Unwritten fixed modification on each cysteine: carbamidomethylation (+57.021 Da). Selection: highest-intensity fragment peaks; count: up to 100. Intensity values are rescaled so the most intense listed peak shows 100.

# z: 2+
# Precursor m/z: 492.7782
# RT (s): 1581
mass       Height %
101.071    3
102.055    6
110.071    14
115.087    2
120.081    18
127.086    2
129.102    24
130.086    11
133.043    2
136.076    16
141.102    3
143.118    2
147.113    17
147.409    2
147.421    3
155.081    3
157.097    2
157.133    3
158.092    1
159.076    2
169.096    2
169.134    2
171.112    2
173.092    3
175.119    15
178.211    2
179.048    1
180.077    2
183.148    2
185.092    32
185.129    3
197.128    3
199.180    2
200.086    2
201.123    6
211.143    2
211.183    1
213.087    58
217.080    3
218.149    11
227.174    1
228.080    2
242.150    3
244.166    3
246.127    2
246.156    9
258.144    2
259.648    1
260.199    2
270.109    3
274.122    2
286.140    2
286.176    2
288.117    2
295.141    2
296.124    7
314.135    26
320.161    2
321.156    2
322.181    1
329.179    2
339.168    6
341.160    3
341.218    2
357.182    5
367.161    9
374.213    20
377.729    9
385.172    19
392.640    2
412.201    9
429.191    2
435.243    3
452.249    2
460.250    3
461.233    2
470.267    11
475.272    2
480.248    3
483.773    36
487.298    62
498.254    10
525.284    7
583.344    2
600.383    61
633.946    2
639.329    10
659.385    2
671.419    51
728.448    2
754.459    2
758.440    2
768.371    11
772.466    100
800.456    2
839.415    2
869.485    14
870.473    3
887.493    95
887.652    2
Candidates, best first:
* PDTALLQAR | 0.99
Modifications: none | Monoisotopic mass: 983.5400 Da | Precursor mass error: +1.9 ppm | Share of listed intensity explained: 72% | Bonds covered: 8 of 8 | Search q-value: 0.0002 | Specificity: one end was not made by the enzyme | Order not fixed by the main ion series: none
Assignments: Imm-Q 101.071, internal TA-H2O 155.081, internal AL-CO 157.133, y1-NH3 158.092, internal TA 173.092, y1 175.119, a2 185.092, internal AL 185.129, internal LL-CO 199.180, b2 213.087, internal DT 217.080, internal LL 227.174, internal LQ 242.150, y2 246.156, internal DTA-H2O 270.109, a3 286.140, internal TAL 286.176, internal DTA 288.117, b3-H2O 296.124, b3 314.135, a4 357.182, b4-H2O 367.161, y3 374.213, y7-H2O++ 377.729, b4 385.172, y8-H2O++ 435.243, y4-NH3 470.267, b5-H2O 480.248, precursor-H2O++ 483.773, y4 487.298, b5 498.254, y5 600.383, y6 671.419, y7-H2O 754.459, y7 772.466, y8-H2O 869.485, y8-NH3 870.473, y8 887.493

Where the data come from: Synthetic tryptic peptides representing human proteins were made in pools of about 1,000 peptides and measured by LC-MS/MS. Runs differ by peptide pool and by fragmentation method (HCD, CID, ETD, EThCD), to build a spectral library for deep-learning spectrum prediction. Setup: Orbitrap Fusion ETD, HCD. The sample consists of synthetic peptides.